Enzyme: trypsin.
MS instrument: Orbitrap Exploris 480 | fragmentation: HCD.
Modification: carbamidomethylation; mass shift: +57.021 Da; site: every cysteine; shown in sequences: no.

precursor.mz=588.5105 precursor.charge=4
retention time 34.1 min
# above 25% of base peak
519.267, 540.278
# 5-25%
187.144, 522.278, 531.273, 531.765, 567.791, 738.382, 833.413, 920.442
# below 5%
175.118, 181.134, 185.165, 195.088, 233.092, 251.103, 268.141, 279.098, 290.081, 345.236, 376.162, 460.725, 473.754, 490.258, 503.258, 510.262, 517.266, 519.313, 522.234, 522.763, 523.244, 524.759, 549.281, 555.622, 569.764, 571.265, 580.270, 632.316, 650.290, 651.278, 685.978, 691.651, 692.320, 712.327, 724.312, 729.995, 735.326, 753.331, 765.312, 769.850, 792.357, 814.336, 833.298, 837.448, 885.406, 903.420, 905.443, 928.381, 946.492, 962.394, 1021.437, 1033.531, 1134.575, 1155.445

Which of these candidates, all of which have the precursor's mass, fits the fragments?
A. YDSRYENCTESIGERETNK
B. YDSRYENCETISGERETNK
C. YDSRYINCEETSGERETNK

YDSRYENCETISGERETNK, option B. b and y ions matched in the spectrum: 13 for A, 15 for B and 7 for C.

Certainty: 0.99
Peak identities: 251.10 = a(2); 279.10 = b(2); 460.73 = y(8)++; 517.27 = y(9)++; 522.23 = b(4); 567.79 = y(10)++; 632.32 = y(11)++; 691.65 = y(17)+++; 712.33 = y(12)++; 730.00 = y(18)+++; 814.34 = b(6); 833.41 = y(7); 903.42 = y(8)-NH3; 920.44 = y(8); 928.38 = b(7); 1033.53 = y(9); 1134.58 = y(10)